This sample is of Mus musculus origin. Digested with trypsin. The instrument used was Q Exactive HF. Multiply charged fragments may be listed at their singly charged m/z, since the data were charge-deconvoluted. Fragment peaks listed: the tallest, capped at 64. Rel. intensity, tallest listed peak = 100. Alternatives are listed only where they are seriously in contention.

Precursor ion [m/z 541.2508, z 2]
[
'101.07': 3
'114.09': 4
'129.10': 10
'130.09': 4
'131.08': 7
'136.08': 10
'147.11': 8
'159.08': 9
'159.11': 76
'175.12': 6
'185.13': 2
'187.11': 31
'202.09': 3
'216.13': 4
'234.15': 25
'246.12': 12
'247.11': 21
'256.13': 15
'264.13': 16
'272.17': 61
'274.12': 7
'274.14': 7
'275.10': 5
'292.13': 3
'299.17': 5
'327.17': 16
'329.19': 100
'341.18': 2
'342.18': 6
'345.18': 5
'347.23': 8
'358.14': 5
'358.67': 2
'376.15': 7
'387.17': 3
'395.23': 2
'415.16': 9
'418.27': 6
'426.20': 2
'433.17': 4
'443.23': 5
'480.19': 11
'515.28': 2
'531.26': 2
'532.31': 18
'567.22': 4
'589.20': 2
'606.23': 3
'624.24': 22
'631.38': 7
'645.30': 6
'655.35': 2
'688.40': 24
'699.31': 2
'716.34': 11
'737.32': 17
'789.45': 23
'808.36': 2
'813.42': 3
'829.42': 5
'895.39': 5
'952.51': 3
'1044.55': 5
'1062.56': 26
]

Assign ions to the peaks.
175.12 is y(1), 272.17 is y(2), 329.19 is y(3), 480.19 is y(4), 567.22 is y(5), 624.24 is y(6), 737.32 is y(7), 808.36 is y(8), 895.39 is y(9), 187.11 is b(2), 274.14 is b(3), 345.18 is b(4), 515.28 is b(6), 606.23 is y(6)-H2O, 256.13 is b(3)-H2O, 327.17 is b(4)-H2O, 159.11 is a(2), 131.08 is internal-SA-CO, 159.08 is internal-SA, 185.13 is internal-AL

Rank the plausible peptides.
SVSALGSC[Trioxidation]GPR
Assignment confidence: strong
Other possibilities: none close

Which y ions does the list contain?
y1, y2, y3, y4, y5, y6, y7, y8 and y9.

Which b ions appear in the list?
b2, b3, b4 and b6.

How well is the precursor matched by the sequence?
The calculated m/z comes out at 541.2508, for an error of +0.1 ppm.